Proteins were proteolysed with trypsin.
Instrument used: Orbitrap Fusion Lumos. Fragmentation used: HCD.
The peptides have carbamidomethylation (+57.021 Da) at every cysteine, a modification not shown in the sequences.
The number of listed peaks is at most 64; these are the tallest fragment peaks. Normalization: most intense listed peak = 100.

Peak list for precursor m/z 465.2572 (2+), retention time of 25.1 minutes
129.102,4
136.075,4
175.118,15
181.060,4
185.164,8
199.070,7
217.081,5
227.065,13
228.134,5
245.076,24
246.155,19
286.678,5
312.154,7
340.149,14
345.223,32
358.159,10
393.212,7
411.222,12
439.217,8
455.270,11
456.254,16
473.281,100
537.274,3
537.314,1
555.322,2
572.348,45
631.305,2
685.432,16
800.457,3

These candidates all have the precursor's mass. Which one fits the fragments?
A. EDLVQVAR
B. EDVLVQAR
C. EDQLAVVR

Choice A, EDLVQVAR. Matched ions (b and y): 10 for A, 6 for B and 4 for C.

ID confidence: confident
Assignments: 175.12 is y1, 217.08 is a2, 227.07 is b2-18, 228.13 is int. VQ, 245.08 is b2, 246.16 is y2, 286.68 is y5^2, 340.15 is b3-18, 345.22 is y3, 358.16 is b3, 439.22 is b4-18, 455.27 is y4-18, 473.28 is y4, 555.32 is y5-17, 572.35 is y5, 685.43 is y6, 800.46 is y7